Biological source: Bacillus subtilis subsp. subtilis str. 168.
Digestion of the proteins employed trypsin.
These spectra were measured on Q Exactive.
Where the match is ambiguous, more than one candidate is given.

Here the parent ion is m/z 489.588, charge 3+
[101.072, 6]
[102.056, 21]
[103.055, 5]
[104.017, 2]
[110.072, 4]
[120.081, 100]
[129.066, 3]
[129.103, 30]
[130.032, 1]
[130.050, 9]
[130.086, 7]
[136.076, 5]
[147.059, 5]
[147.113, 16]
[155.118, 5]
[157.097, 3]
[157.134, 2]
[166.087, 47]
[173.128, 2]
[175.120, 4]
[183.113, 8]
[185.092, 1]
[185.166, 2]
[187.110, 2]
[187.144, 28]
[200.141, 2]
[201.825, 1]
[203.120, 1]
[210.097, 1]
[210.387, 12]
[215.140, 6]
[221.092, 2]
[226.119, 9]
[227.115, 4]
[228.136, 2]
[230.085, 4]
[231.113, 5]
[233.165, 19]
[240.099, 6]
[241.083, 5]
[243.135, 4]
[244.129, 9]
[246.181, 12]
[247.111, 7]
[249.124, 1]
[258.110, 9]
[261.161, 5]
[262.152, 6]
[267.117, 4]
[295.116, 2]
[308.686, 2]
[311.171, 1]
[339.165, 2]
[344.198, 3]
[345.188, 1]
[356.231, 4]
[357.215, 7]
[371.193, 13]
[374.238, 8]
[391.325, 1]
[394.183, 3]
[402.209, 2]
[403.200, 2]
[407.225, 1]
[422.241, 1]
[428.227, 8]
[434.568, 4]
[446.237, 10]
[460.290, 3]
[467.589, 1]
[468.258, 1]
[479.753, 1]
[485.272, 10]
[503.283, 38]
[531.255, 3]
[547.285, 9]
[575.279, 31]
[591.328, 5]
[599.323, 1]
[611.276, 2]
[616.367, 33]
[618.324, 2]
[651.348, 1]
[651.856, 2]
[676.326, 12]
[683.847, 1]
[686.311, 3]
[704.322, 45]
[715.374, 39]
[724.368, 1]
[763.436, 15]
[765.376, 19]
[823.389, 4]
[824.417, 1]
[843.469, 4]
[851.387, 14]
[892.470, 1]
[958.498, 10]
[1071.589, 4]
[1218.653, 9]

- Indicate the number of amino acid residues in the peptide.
  Residue count: 12.

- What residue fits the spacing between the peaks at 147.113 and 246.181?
  They sit 99.068 apart, and that matches valine (V) (residue mass 99.068).

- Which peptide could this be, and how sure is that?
  SRTTEEFLEQVK, 99%

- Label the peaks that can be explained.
  101.072 Imm-Q, 102.056 Imm-E, 120.081 Imm-F, 129.103 y1-H2O, 130.086 y1-NH3, 147.113 y1, 200.141 internal QV-CO, 215.140 internal LE-CO, 227.115 b2-NH3, 228.136 internal QV, 233.165 internal FL-CO, 240.099 internal EQ-H2O, 243.135 internal LE, 246.181 y2, 258.110 internal EQ, 261.161 internal FL, 308.686 y5++, 345.188 b3, 356.231 y3-H2O, 357.215 y3-NH3, 371.193 internal LEQ, 374.238 y3, 428.227 b4-H2O, 446.237 b4, 485.272 y4-H2O, 503.283 y4, 547.285 a5, 575.279 b5, 616.367 y5, 676.326 a6, 686.311 b6-H2O, 704.322 b6, 763.436 y6, 851.387 b7

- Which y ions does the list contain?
  y1, y2, y3, y4, y5 and y6.

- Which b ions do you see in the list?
  b3, b4, b5, b6 and b7.

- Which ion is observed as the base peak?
  Ion Imm-F is the peak at m/z 120.081: the immonium ion of phenylalanine.

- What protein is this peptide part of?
  Uncharacterized isochorismatase family protein YwoC (ywoC, P94573), residues 178 to 189.